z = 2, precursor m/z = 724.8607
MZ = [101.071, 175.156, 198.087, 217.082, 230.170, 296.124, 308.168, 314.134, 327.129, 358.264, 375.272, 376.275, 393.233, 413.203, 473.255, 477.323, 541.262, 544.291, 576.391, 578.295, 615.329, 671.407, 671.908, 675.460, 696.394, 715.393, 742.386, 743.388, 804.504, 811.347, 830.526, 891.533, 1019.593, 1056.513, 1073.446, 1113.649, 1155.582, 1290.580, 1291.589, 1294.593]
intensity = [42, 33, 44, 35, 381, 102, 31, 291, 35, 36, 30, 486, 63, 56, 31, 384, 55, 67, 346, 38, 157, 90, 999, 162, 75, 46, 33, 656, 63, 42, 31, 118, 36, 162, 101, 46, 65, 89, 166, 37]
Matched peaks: 230.170 tag ion; 358.264 y(1)-H2O; 376.275 y(1); 393.233 b(1); 811.347 b(4); 1073.446 b(6)
Best hit: [+229.1629]-YC[+57.0215]EEFDK[+229.1629] (prob. 90%)
Modifications: a TMT 6/10/11-plex tag on the N-terminus, carbamidomethylation on C2 and a TMT 6/10/11-plex tag on K7
Formula: C59[13C]8H99N11[15N]2O20S
Precursor error: +0.6 ppm
Backbone bonds with an ion: 3 of 6
Likely co-fragmented peptide: [+229.1629]-NEAAQPTDVQSEVVTK[+229.1629] (3+, m/z 725.40): 473.255 b(2); 477.323 y(2); 544.291 b(3); 576.391 y(3); 615.329 b(4); 675.460 y(4); 743.388 b(5); 804.504 y(5); 891.533 y(6); 1019.593 y(7); 1056.513 b(8); 1155.582 b(9)

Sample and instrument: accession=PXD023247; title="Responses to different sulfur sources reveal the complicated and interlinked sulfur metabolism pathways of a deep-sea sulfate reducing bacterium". Sampled organism(s): Oceanidesulfovibrio marinus. Sample conditions: run type: fraction series; strain: CS1; material: cells. Digestion: trypsin. How were the spectra acquired? On Q Exactive Plus, using HCD.